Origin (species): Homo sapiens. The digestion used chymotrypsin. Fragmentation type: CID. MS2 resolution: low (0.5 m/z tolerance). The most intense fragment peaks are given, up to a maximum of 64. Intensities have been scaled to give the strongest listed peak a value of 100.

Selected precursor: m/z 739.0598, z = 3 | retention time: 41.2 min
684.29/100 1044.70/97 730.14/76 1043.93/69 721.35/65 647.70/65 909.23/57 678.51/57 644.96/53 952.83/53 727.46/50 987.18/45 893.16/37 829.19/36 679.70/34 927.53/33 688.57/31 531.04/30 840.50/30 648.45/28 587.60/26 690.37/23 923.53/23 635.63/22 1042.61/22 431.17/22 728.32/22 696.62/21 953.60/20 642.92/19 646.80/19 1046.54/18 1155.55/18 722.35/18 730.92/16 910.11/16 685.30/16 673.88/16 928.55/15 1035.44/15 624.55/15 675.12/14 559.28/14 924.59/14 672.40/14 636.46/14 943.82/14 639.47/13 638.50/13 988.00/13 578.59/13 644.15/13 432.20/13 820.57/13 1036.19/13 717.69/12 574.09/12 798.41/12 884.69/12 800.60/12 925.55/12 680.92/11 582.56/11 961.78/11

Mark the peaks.
431.17: y3+ +HQF | 559.28: y4+ +K | 672.40: y5+ +I | 840.50: y7+ +PA | 927.53: y8+ +S | 1042.61: y9+ +D | 1155.55: y10+ +L | 646.80: y11++ +H | 909.23: y16++ | 987.18: y18++ +GV | 1043.93: y19++ +N | 727.46: b7+ | 923.53: b9+ +PV | 531.04: b10++ +H | 587.60: b11++ +L | 644.96: b12++ +D | 688.57: b13++ +S | 829.19: b16++ +PAI | 893.16: b17++ +K | 961.78: b18++ +H | 684.29: b19+++ +Q | 578.59: y10++ or b11-H2O++ | 696.62: y12++ or y19+++ | 728.32: b7+ iso1 | 924.59: b9+ iso1 | 928.55: y8+ iso1

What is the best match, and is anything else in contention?
KNGVAQEPVHLDSPAIKHQF (0.99)

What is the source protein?
Alpha-1B-glycoprotein (A1BG, P04217), residues 62 to 81.

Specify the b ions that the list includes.
b7, b9, b10, b11, b12, b13, b16, b17, b18 and b19.